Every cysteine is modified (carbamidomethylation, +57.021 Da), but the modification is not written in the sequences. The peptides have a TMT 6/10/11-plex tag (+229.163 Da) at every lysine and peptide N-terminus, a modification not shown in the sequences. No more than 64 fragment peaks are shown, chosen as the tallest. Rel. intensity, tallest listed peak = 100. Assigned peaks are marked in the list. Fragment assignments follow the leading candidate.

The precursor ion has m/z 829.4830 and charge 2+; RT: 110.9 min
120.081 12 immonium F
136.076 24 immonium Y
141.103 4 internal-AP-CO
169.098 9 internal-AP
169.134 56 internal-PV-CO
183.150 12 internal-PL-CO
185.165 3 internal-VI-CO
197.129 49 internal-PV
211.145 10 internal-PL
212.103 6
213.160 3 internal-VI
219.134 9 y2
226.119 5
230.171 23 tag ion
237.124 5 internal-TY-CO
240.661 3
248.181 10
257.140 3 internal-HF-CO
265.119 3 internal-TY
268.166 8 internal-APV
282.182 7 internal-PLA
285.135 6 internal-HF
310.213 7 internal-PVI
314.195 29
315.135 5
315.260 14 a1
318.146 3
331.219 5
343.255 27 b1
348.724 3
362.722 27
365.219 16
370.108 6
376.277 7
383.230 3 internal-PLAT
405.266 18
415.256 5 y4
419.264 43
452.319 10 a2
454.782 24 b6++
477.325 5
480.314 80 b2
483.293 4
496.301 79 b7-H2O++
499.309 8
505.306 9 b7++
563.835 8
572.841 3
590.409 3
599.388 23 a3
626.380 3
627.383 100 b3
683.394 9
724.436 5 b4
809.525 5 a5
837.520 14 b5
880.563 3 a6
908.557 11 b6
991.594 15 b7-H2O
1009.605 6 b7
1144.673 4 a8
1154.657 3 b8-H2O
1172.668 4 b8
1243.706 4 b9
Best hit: IHFPLATYAPVIS
Assignment confidence: very strong
Modified residues: only the fixed ones
Elemental formula: C78[13C]4H125N16[15N]O19
Precursor error: +4.4 ppm
Explained intensity: 75%
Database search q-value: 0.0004
Measured neutral mass: 1656.951 Da
Cleavage: one end was not made by the enzyme

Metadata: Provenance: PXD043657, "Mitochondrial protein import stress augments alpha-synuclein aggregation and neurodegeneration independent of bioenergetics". Sample species: Mus musculus. Sample details: material: spinal cord, Triton X-100 insoluble fraction; extract: 0.5% Triton X-100 insoluble fraction. The enzyme used for digestion was trypsin. Instrument for these spectra: Orbitrap Fusion Lumos.